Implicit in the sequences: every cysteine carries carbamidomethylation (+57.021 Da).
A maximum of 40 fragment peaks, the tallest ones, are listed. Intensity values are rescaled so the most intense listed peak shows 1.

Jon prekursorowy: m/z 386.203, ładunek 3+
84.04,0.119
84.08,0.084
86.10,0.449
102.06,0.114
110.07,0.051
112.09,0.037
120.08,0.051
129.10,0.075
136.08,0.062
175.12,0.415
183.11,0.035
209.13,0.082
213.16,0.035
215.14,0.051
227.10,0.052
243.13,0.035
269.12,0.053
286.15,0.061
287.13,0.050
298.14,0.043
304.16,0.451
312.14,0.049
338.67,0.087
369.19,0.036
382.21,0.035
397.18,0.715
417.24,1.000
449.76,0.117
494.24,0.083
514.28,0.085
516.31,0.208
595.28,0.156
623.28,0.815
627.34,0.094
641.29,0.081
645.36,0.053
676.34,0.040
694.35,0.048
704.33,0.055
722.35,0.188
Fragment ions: 175.12 is y1; 304.16 is y2; 417.24 is y3; 209.13 is y3 2+; 516.31 is y4; 645.36 is y5; 449.76 is y7 2+; 514.28 is y8 2+; 641.29 is b5; 286.15 is y2-H2O; 287.13 is y2-NH3; 627.34 is y5-H2O; 397.18 is b3-H2O; 494.24 is b4-H2O; 623.28 is b5-H2O; 312.14 is b5-H2O 2+; 722.35 is b6-H2O; 102.06 is a1; 213.16 is internal VL; 215.14 is internal LE-CO; 227.10 is internal PE; 243.13 is internal LE; 84.04 is immonium E-H2O; 86.10 is immonium L/I; 112.09 is immonium R-NH3
Candidate: EERPEVLER (confidence 99%)
Mods: none; Formula: C48H81N15O18; Calculated mass: 1155.5884 Da; Protein match: Cytochrome c-551 (JAZ07_11615, A0A9E4KDN5); Measured neutral mass: 1155.587 Da

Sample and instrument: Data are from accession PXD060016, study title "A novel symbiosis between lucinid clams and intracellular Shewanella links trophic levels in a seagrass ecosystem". Conditions of this sample: organism: Loripes orbiculatus with symbionts (Candidatus Thiodiazotropha taylori, Shewanella sp.); material: gill tissue; setting: intertidal seagrass sediment. The enzyme used for digestion was trypsin. MS2 spectra: HCD, acquired on Q Exactive HF.